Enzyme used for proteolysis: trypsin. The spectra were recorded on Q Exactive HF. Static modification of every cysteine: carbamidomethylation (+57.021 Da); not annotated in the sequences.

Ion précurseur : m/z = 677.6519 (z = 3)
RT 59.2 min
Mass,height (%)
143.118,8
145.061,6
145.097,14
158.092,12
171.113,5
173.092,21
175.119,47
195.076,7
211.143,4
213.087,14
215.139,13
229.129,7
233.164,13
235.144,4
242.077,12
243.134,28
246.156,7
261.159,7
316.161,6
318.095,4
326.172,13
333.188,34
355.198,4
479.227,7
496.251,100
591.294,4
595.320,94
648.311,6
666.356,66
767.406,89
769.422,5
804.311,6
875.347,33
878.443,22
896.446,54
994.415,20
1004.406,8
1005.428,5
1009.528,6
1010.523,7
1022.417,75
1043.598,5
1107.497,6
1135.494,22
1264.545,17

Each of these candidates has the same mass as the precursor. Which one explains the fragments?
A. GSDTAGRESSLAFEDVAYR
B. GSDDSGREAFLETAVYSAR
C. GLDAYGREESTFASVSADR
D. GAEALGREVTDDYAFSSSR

Best fit: B

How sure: almost certain
Peak assignments: AV-CO internal at 143.118, b2 at 145.061, TA-CO internal at 145.097, y1-NH3 at 158.092, AV internal at 171.113, TA internal at 173.092, y1 at 175.119, LE-CO internal at 215.139, y2-NH3 at 229.129, FL-CO internal at 233.164, b3-H2O at 242.077, LE internal at 243.134, y2 at 246.156, FL internal at 261.159, y3-NH3 at 316.161, SDD internal at 318.095, y3 at 333.188, y4-NH3 at 479.227, y4 at 496.251, y16(3+) at 591.294, y5 at 595.320, y6 at 666.356, y7 at 767.406, b8 at 804.311, b9 at 875.347, y8-H2O at 878.443, y8 at 896.446, b10-H2O at 1004.406, y9 at 1009.528, y9 13C at 1010.523, b10 at 1022.417, b11 at 1135.494, b12 at 1264.545